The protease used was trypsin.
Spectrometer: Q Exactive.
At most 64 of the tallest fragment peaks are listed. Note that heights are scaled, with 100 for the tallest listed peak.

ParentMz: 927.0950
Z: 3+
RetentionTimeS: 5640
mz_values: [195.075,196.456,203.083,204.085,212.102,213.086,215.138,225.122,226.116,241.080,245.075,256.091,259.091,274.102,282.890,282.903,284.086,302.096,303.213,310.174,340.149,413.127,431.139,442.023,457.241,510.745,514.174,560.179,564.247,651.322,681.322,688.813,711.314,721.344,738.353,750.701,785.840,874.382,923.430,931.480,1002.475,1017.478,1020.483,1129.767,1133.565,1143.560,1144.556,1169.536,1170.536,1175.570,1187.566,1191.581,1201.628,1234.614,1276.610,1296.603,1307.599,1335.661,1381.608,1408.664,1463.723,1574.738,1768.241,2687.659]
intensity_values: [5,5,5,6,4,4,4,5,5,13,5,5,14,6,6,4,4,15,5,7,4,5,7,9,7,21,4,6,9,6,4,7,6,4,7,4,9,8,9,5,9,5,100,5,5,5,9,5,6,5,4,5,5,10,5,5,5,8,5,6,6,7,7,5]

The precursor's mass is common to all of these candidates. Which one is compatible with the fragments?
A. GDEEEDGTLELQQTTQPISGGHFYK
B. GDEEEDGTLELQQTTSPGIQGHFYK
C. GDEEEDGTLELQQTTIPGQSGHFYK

C; GDEEEDGTLELQQTTIPGQSGHFYK. For the b and y ions, the match counts are 10 for A, 10 for B and 14 for C.

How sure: 99%
Assignments: 310.174 = y(2), 457.241 = y(3), 651.322 = y(5), 738.353 = y(6), 923.430 = y(8), 1020.483 = y(9), 510.745 = y(9)++, 1133.565 = y(10), 1234.614 = y(11), 1335.661 = y(12), 1463.723 = y(13), 302.096 = b(3), 431.139 = b(4), 560.179 = b(5), 1002.475 = y(9)-H2O, 1574.738 = y(14)-NH3, 284.086 = b(3)-H2O, 413.127 = b(4)-H2O, 274.102 = a(3), 215.138 = int(TL), 241.080 = int(EE-H2O), 245.075 = int(DE), 259.091 = int(EE), 564.247 = int(PGQSGH)